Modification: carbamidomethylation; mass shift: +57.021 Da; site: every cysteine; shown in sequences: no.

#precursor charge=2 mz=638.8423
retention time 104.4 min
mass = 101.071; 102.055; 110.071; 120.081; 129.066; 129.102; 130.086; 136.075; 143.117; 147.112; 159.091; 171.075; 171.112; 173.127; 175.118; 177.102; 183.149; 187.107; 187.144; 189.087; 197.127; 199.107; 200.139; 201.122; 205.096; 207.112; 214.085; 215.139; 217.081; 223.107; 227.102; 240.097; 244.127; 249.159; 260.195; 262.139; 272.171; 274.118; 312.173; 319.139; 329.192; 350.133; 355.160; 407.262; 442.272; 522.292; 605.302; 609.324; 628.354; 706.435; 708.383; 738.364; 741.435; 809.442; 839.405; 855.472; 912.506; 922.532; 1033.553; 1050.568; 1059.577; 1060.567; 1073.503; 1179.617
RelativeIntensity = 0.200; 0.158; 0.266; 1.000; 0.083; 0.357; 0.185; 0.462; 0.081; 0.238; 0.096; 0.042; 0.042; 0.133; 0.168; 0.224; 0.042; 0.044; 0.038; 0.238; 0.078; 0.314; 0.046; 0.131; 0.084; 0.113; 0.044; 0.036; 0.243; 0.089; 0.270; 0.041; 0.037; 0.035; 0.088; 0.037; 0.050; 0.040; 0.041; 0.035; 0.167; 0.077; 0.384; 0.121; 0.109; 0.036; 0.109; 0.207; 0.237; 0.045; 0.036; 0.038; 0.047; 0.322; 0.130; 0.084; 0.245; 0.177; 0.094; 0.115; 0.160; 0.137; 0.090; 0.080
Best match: PEQITVSDFLK
How sure: near certain
Could also be: none in contention
Mods: none
Formula: C58H93N13O19
Error: -0.8 ppm
Bond coverage: 10 of 10
Protein match: ASAP (MEDL_57676, A0A8S3UPQ2)
Protein positions: 2-12
Precursor neutral mass: 1275.670 Da
Residues the ladder does not order: none
Fragment annotation:
101.07  Imm-Q
102.06  Imm-E
120.08  Imm-F
129.10  y1-H2O
130.09  y1-NH3
147.11  y1
173.13  internal TV-CO
187.11  internal VS
187.14  internal IT-CO
197.13  internal IT-H2O
199.11  a2
201.12  internal TV
215.14  internal IT
227.10  b2
260.20  y2
350.13  internal SDF
355.16  b3
407.26  y3
522.29  y4
609.32  y5
708.38  y6
738.36  b7-NH3
809.44  y7
922.53  y8
1033.55  y9-NH3
1050.57  y9
1179.62  y10

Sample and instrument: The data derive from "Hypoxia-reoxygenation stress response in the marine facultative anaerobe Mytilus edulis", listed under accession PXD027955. The sample is from Mytilus edulis. Conditions of this sample: material: digestive gland mitochondria; extract: phosphoprotein enrichment; treatment: normoxic control. Proteins were proteolysed with trypsin. Mass spectrometer: Q Exactive.